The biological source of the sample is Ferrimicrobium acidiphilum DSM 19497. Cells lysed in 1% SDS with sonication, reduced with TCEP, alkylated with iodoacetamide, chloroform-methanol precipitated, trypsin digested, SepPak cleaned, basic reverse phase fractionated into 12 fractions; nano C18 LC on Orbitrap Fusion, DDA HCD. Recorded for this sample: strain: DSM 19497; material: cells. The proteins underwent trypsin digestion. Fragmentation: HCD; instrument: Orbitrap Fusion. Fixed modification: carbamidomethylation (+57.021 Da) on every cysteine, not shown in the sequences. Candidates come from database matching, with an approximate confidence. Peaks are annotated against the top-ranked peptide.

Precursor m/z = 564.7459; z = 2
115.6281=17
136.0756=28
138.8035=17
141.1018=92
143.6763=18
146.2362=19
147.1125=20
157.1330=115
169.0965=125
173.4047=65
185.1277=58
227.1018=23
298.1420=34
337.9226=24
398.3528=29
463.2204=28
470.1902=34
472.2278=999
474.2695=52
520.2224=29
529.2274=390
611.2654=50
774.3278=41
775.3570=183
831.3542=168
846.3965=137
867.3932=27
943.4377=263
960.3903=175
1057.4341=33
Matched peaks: y1 +K (147.1125) | y5 (611.2654) | y6 +Y (774.3278) | y7 +G (831.3542) | y8 +E (960.3903) | y9 +P (1057.4341) | y9^2+ (529.2274) | b2 +AP (169.0965) | b3 +E (298.1420) | y9-18^2+ (520.2224) | a2 (141.1018) | imm Y (136.0756)
Possible sequences: {"APEGYSDFDK": "99%"}
Mods: none
Molecular formula: C50H69N11O19
Intensity explained: 36%
Cleavages seen: 6 of 9
Source protein: Glutathione-independent formaldehyde dehydrogenase (fdhA, A0A0D8FW21)
Species: Ferrimicrobium acidiphilum
Observed mass: 1127.477 Da